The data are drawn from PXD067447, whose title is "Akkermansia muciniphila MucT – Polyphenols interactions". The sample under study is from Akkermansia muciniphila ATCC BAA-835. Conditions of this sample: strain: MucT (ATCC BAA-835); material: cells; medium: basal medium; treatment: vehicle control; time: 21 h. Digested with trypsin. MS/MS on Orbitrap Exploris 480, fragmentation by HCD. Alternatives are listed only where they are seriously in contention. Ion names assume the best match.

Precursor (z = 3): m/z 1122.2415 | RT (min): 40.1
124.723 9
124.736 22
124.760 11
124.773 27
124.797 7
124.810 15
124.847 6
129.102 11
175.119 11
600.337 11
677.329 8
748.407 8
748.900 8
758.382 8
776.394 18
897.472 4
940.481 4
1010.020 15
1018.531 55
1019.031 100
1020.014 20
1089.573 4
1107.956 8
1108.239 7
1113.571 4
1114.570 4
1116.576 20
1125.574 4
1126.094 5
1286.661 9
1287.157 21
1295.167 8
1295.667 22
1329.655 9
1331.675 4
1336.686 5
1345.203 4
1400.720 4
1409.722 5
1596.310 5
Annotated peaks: 129.102 -> a2, 175.119 -> y1, 677.329 -> b7, 758.382 -> b8-H2O, 776.394 -> b8, 1010.020 -> y17-NH3²⁺, 1018.531 -> y17²⁺, 1019.031 -> y17²⁺+i, 1116.576 -> precursor-NH3³⁺, 1125.574 -> y19²⁺, 1286.661 -> y22-NH3²⁺, 1287.157 -> y22-NH3²⁺+i, 1295.167 -> y22²⁺, 1295.667 -> y10, 1329.655 -> b13, 1596.310 -> y28-NH3²⁺
Call: VGGATYQVPLEVDPARSESLAM[Oxidation]RWIVNYAR (possible)
Neutral mass: 3363.703 Da